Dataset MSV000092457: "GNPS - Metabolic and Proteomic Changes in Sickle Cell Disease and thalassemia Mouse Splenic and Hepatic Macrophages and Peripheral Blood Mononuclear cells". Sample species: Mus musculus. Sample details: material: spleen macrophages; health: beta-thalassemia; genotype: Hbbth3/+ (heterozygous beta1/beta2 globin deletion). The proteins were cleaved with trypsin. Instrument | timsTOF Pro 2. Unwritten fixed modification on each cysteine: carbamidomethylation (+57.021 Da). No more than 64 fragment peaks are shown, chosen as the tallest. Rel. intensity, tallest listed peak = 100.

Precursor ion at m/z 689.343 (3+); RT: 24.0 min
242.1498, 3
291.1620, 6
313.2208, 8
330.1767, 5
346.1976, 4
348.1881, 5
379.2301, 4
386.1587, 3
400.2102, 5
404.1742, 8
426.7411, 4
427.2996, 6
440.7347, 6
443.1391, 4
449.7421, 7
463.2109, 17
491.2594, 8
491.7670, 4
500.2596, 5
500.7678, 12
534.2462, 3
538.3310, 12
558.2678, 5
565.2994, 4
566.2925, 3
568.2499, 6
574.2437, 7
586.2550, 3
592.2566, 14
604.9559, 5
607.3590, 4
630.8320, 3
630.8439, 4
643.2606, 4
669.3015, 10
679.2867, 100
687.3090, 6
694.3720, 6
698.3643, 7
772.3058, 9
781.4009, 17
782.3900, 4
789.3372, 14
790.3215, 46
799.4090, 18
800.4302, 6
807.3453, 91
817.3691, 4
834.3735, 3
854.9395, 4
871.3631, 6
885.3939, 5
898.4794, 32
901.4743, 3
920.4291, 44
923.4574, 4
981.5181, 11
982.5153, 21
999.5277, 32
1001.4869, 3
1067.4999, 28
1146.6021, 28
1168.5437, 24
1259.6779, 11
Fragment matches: 242.1498 = internal LQ, 291.1620 = y3, 313.2208 = b3, 330.1767 = y4-H2O, 348.1881 = y4, 400.2102 = b7^2, 404.1742 = y8^2, 440.7347 = b8-H2O^2, 449.7421 = b8^2, 463.2109 = y5, 491.2594 = b9-H2O^2, 500.2596 = b9^2, 534.2462 = y10^2, 538.3310 = b5, 574.2437 = y6-H2O, 592.2566 = y6, 679.2867 = y7, 687.3090 = internal PQCTVT, 694.3720 = b12^2, 698.3643 = b6, 781.4009 = b7-H2O, 782.3900 = b7-NH3, 789.3372 = y8-H2O, 790.3215 = y8-NH3, 799.4090 = b7, 807.3453 = y8, 898.4794 = b8, 920.4291 = y9, 981.5181 = b9-H2O, 999.5277 = b9, 1067.4999 = y10, 1146.6021 = b10, 1168.5437 = y11, 1259.6779 = b11
Matches:
1. KLAPQCTVTFLQSEDGSGK: high, 99%
Formula: C88H144N24O31S; Theoretical neutral mass: 2065.0150 Da; Backbone bonds with an ion: 13 of 18; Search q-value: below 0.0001; From protein: Hexokinase-3 (Hk3, Q3TRM8); Residues: 886-904; Measured neutral mass: 2065.007 Da; Order not shown by the fragments: K1-A3, P4-Q5, S17-K19